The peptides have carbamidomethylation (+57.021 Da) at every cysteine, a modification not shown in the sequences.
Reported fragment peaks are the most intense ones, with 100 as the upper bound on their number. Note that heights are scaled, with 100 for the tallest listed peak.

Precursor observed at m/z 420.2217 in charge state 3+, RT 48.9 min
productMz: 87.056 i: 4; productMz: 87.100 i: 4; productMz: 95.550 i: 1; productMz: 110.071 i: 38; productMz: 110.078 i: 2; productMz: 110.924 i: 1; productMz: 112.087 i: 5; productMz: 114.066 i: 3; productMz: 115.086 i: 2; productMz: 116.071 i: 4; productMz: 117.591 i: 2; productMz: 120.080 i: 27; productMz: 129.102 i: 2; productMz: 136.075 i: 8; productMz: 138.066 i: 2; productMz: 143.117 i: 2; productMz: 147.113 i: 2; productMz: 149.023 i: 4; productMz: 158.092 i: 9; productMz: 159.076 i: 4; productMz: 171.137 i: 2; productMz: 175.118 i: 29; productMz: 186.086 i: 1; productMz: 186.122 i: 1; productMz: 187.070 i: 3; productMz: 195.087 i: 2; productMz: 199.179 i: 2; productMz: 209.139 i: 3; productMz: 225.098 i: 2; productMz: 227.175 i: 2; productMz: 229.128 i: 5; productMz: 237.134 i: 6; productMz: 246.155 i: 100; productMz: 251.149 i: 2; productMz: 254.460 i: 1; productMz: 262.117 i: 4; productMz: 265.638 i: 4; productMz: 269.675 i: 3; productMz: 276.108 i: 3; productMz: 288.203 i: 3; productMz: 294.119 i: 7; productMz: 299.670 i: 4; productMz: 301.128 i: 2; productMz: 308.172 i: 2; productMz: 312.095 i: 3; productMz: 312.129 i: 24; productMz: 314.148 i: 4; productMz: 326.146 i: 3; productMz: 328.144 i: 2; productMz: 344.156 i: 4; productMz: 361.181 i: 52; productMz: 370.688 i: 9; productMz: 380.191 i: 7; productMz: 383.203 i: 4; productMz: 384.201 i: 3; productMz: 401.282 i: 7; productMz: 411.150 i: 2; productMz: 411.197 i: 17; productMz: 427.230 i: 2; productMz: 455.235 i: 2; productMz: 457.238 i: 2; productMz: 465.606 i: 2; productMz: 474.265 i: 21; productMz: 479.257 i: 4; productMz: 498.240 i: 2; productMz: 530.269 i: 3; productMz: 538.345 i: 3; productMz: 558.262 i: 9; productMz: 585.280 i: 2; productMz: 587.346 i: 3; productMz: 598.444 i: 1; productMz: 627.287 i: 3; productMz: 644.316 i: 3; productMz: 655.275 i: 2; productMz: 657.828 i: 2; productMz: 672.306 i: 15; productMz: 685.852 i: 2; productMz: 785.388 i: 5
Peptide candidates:
#1 SSHVFNLLDAR (confidence 0.99)
Modifications: none | Explained intensity: 77% | Bond coverage: 8 of 10 | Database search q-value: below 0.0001 | Protein: Glycine--tRNA ligase alpha subunit (glyQ, A0A0K2GF60) | Location: 242-252 | Species: Nitrospira moscoviensis | Observed mass: 1257.643 Da | Order not shown by the fragments: S1-H3
Peak identities: 246.155 (y2), 361.181 (y3), 110.071 (Imm-H), 175.118 (y1), 120.080 (Imm-F), 312.129 (b3), 474.265 (y4), 411.197 (b4), 672.306 (b6), 558.262 (b5), 158.092 (y1-NH3), 294.119 (b3-H2O), 237.134 (HV internal), 229.128 (y2-NH3), 112.087 (Imm-R-NH3), 785.388 (b7), 262.117 (FN internal), 344.156 (y3-NH3), 159.076 (DA-CO internal), 87.056 (Imm-N), 383.203 (a4), 209.139 (HV-CO internal), 587.346 (y5), 187.070 (DA internal), 530.269 (a5), 644.316 (a6), 384.201 (HVF internal), 457.238 (y4-NH3), 199.179 (LL-CO internal), 328.144 (b6-NH3++), 655.275 (b6-NH3), 498.240 (HVFN internal), 225.098 (SH internal), 227.175 (LL internal)

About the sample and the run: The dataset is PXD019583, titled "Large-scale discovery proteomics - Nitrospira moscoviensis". Sample source (organism): Nitrospira moscoviensis. Digestion of the proteins employed trypsin. For these measurements the instrument was Q Exactive.